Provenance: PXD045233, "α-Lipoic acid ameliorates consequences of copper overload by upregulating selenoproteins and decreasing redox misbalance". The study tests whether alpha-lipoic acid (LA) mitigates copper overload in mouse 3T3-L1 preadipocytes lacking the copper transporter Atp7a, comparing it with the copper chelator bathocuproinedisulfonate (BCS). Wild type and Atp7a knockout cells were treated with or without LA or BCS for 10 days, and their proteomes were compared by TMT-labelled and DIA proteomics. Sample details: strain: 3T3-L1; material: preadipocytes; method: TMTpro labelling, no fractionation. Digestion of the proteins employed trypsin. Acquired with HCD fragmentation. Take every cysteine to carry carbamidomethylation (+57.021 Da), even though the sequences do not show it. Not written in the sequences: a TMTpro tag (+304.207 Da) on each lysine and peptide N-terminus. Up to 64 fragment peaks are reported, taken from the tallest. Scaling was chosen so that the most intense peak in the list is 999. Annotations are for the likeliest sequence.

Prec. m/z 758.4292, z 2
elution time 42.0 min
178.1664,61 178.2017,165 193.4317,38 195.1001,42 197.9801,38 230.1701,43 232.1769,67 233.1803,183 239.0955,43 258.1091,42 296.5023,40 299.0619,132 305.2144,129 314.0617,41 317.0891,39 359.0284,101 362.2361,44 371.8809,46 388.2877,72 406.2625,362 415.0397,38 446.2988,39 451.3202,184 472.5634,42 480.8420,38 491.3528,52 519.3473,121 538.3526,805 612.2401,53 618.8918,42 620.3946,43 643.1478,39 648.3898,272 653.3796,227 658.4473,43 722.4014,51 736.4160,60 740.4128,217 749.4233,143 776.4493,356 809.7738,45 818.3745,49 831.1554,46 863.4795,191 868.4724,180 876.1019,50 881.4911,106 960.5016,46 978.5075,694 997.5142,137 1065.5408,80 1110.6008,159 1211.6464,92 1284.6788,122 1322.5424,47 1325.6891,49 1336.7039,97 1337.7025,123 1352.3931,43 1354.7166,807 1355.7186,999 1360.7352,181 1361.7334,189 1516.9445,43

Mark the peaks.
451.3202  y1 +K
538.3526  y2 +S
653.3796  y3 +N[Deamidated]
740.4128  y4 +S
868.4724  y5 +Q
997.5142  y6 +E
1110.6008  y7 +L
406.2625  b1 +T
519.3473  b2 +L
648.3898  b3 +E
776.4493  b4 +Q
863.4795  b5 +S
978.5075  b6 +N[Deamidated]
1065.5408  b7 +S
722.4014  y4-H2O
960.5016  b6-H2O
491.3528  a2
620.3946  a3
749.4233  precursor-H2O²⁺
258.1091  internal-EQ
305.2144  tag ion

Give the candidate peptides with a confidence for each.
TLEQSN[Deamidated]SK, 0.99

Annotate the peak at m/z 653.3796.
m/z 653.3796 is assigned as y3, that is, the last 3 residues (NSK), charge 1+.

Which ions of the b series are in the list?
b1, b2, b3, b4, b5, b6 and b7.